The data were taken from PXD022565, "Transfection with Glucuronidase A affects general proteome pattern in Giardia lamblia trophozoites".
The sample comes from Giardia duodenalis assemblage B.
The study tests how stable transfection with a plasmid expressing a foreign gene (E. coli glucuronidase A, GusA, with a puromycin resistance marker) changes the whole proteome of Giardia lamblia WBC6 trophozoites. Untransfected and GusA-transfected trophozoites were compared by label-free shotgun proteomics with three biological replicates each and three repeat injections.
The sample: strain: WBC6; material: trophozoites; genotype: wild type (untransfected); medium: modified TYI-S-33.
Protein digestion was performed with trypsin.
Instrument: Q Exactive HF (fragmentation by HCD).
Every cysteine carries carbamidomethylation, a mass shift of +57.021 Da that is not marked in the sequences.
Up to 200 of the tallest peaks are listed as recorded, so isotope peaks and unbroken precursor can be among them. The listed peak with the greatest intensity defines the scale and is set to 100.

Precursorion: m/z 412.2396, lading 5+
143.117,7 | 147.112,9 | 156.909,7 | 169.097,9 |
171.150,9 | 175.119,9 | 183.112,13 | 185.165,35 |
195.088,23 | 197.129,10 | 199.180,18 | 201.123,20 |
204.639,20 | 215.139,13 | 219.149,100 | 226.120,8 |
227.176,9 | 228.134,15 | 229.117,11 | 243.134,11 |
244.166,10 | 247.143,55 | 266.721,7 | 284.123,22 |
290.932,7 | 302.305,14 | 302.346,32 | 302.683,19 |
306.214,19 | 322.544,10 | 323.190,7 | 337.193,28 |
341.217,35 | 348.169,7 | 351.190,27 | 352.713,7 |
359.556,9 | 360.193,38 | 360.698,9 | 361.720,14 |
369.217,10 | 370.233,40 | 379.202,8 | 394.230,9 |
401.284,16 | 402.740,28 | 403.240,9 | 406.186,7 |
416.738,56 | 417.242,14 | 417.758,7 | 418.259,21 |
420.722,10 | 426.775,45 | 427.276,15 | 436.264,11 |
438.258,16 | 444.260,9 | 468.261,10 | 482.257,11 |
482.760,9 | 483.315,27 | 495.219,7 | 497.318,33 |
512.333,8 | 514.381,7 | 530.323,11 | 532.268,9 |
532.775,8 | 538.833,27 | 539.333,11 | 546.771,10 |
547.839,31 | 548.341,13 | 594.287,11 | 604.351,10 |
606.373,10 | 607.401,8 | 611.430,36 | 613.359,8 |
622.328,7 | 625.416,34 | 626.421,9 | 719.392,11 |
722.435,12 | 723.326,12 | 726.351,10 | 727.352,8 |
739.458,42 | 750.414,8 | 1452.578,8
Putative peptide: HGKLPADLMELLNKRPPK
Confidence: 99%
Calculated monoisotopic mass: 2056.1616 Da | Matched intensity: 53% | Bond coverage: 14 of 17 | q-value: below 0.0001 | Order not shown by the fragments: H1-G2, K3-L4, P5-A6
Interpreted peaks:
ion	m/z
y1+	147.112
y2+	244.166
y3+	341.217
y4+	497.318
y5+	625.416
y6+	739.458
y6++	370.233
y7++	426.775
y8++	483.315
y8+++	322.544
y9++	547.839
y10++	613.359
b2+	195.088
b4+	436.264
b6+	604.351
b7+	719.392
b7++	360.193
b8++	416.738
b9++	482.257
b10++	546.771
y6-NH3+	722.435
y6-NH3++	361.720
y9-H2O++	538.833
b4-H2O+	418.259
b7-H2O++	351.190
PA internal	169.097
LL-CO internal	199.180
DL-CO internal	201.123
EL-CO internal	215.139
LL internal	227.176
LN internal	228.134
DL internal	229.117
EL internal	243.134
PAD internal	284.123
LNKR internal	512.333
b7++ isotope	360.698
b8++ isotope	417.242
y7++ isotope	427.276
b9++ isotope	482.760
y9-H2O++ isotope	539.333
y9++ isotope	548.341
y5+ isotope	626.421